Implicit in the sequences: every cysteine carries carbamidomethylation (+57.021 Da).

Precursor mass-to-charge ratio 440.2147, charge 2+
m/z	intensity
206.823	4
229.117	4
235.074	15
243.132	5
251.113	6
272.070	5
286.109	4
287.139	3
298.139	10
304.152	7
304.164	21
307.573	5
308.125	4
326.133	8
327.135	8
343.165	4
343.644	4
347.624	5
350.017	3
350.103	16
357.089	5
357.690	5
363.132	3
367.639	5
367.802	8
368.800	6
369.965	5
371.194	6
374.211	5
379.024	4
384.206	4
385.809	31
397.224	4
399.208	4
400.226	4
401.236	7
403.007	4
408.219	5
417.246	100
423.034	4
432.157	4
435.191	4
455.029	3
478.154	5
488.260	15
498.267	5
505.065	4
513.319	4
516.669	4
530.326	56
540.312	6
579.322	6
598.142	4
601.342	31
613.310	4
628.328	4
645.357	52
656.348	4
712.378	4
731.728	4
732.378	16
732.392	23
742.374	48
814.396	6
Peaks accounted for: 304.164 y(2) +ER, 417.246 y(3) +L, 530.326 y(4) +I, 645.357 y(5) +D, 732.392 y(6) +S, 235.074 b(2) +M(ox)S, 350.103 b(3) +D, 287.139 y(2)-NH3, 400.226 y(3)-NH3, 628.328 y(5)-NH3, 357.690 y(6)-H2O^2, 408.219 precursor-CH4SO^2, 229.117 internal DI
Sequences that fit:
#1 M(ox)SDILER, 99%
Mods: oxidation on M1
Precursor error: -2.2 ppm
Explained intensity: 46%
Measured neutral mass: 878.415 Da

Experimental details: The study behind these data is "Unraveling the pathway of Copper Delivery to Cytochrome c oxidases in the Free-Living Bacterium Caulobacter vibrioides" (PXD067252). Sample source (organism): Caulobacter vibrioides NA1000. The sample: strain: NA1000; material: whole cells. For digestion, trypsin was used. The peptides were measured on timsTOF Pro.